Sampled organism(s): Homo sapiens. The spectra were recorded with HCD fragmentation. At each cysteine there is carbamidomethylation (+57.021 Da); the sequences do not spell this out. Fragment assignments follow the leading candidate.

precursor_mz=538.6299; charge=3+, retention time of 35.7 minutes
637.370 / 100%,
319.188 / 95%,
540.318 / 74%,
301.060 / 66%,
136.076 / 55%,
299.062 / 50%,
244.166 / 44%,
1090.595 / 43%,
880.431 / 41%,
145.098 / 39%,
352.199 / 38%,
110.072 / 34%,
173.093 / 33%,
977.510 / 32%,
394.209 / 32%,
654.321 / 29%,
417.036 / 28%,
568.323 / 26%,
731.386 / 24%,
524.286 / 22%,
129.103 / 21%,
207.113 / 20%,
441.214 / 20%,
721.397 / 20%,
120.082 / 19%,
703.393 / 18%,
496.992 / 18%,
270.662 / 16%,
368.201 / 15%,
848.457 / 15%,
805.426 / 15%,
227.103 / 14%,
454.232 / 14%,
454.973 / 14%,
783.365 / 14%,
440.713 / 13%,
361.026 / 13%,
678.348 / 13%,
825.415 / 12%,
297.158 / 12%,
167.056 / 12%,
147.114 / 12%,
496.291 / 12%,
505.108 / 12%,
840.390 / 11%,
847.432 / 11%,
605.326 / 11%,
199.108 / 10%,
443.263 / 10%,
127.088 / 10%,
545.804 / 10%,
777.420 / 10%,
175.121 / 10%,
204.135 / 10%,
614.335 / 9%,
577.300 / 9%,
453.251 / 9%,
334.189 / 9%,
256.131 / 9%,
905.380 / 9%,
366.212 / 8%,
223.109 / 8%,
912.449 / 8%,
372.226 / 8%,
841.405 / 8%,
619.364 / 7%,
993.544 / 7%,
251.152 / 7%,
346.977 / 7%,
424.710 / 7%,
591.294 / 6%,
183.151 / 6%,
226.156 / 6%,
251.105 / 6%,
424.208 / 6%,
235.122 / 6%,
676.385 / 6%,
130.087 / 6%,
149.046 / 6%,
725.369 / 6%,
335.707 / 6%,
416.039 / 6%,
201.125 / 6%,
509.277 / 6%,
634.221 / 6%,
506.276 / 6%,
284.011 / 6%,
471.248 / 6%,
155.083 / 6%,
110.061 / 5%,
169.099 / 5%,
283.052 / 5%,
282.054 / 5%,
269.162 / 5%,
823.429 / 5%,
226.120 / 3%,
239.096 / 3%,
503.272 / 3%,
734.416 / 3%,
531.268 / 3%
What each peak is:
y(7): 637.370
y(7)^2: 319.188
y(6): 540.318
y(2): 244.166
y(12): 1090.595
a(2): 145.098
internal TLH: 352.199
immonium H: 110.072
b(2): 173.093
b(10): 977.510
internal PPAGA: 394.209
b(5): 524.286
y(1)-H2O: 129.103
y(15)^2: 721.397
y(6)^2: 270.662
internal Q[+0.9840]P: 227.103
internal PLGGQ[+0.9840]: 454.232
internal PAGA: 297.158
y(1): 147.114
a(5): 496.291
internal Q[+0.9840]P-CO: 199.108
y(5): 443.263
y(12)^2: 545.804
y(13)^2: 614.335
internal TTLH: 453.251
internal TLH-H2O: 334.189
b(3)-H2O: 256.131
y(4): 372.226
y(11): 993.544
internal LH: 251.152
y(2)-H2O: 226.156
internal HP: 235.122
y(1)-NH3: 130.087
b(5)-H2O: 506.276
b(2)-H2O: 155.083
internal PA: 169.099
y(9): 823.429
internal PAG: 226.120
Interpretation: ATTLHPLGGQ[+0.9840]PPAGAPK
Assignment confidence: firm
Mods: deamidation on Q10
Molecular formula: C72H116N20O22